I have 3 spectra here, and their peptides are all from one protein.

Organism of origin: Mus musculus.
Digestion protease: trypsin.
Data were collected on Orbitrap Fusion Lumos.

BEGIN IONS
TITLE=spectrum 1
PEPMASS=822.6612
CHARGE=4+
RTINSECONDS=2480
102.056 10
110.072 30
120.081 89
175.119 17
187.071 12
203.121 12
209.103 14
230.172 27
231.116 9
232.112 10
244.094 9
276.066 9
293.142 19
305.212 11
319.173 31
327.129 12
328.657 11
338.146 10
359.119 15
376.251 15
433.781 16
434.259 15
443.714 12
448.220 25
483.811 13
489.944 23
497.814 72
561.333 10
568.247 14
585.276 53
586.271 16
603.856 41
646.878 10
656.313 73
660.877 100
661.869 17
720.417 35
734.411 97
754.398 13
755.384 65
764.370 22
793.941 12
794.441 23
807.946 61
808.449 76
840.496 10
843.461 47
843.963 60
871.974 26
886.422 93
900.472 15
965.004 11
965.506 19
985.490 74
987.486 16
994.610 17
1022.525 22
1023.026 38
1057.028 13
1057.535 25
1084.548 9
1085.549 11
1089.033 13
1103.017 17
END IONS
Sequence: (tmtpro)-EK(tmtpro)QPDNFFAGGEDC(cam)VVMVAHESGR (99%)
Identified fragments:
| m/z | ion |
|---|---|
| 102.056 | immonium E |
| 110.072 | immonium H |
| 120.081 | immonium F |
| 175.119 | y1 |
| 187.071 | int. GE |
| 203.121 | int. VM-CO |
| 209.103 | int. AH |
| 231.116 | int. VM |
| 244.094 | int. GGE |
| 276.066 | int. DC(cam) |
| 293.142 | y5++ |
| 319.173 | y3 |
| 327.129 | int. PDN |
| 328.657 | y6++ |
| 338.146 | int. AHE |
| 359.119 | int. GGED |
| 433.781 | b2++ |
| 434.259 | b1 |
| 443.714 | y8++ |
| 448.220 | y4 |
| 497.814 | b3++ |
| 568.247 | y5-NH3 |
| 585.276 | y5 |
| 603.856 | b5++ |
| 656.313 | y6 |
| 660.877 | b6++ |
| 734.411 | b7++ |
| 755.384 | y7 |
| 807.946 | b8++ |
| 808.449 | b8++ isotope |
| 843.461 | b9++ |
| 843.963 | b9++ isotope |
| 871.974 | b10++ |
| 886.422 | y8 |
| 900.472 | b11++ |
| 965.004 | b12++ |
| 965.506 | b12++ isotope |
| 985.490 | y9 |
| 994.610 | b3 |
| 1022.525 | b13++ |
| 1023.026 | b13++ isotope |
| 1084.548 | y10 |
| 1085.549 | y10 isotope |

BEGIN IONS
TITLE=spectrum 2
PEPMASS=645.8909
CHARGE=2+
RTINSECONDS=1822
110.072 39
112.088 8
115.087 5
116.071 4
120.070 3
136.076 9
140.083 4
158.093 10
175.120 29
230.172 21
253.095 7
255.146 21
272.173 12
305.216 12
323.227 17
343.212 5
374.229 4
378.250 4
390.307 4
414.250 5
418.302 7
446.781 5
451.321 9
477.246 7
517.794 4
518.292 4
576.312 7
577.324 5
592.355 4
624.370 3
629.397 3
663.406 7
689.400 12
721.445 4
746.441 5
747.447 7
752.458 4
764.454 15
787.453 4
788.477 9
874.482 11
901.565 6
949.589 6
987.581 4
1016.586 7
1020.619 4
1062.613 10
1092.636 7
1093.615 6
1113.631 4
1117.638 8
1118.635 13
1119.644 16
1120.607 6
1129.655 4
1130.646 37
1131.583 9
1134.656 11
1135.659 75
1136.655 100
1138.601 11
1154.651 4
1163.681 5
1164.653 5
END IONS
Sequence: (tmtpro)-LSSATIAAPR (99%)
Identified fragments:
| m/z | ion |
|---|---|
| 112.088 | immonium R-NH3 |
| 158.093 | y1-NH3 |
| 175.120 | y1 |
| 255.146 | y2-NH3 |
| 272.173 | y2 |
| 305.216 | tag ion |
| 343.212 | y3 |
| 390.307 | a1 |
| 414.250 | y4 |
| 418.302 | b1 |
| 663.406 | b4 |
| 746.441 | b5-H2O |
| 764.454 | b5 |

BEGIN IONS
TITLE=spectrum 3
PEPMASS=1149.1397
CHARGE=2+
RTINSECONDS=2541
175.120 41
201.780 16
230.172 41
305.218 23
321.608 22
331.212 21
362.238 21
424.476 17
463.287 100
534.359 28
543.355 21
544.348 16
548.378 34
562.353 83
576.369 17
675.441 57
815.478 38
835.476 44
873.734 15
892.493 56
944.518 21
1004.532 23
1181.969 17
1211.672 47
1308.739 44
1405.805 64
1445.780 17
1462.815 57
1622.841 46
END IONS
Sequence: (tmtpro)-GTVLC(cam)GPPPAVENASLVGVR (99%)
Identified fragments:
| m/z | ion |
|---|---|
| 175.120 | y1 |
| 305.218 | tag ion |
| 331.212 | y3 |
| 362.238 | b1 |
| 463.287 | b2 |
| 534.359 | a3 |
| 544.348 | b3-H2O |
| 562.353 | b3 |
| 675.441 | b4 |
| 815.478 | y8 |
| 835.476 | b5 |
| 892.493 | b6 |
| 944.518 | y9 |
| 1211.672 | y12 |
| 1308.739 | y13 |
| 1405.805 | y14 |
| 1445.780 | y15-NH3 |
| 1462.815 | y15 |
| 1622.841 | y16 |

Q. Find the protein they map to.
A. Neurocan core protein (Ncan, P55066).

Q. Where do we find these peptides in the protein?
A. LSSATIAAPR (183-192), EKQPDNFFAGGEDCVVMVAHESGR (1123-1146), GTVLCGPPPAVENASLVGVR (1163-1182).

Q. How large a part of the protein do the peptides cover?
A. Residues covered: 54; residues in the protein: 1268; coverage: 4%.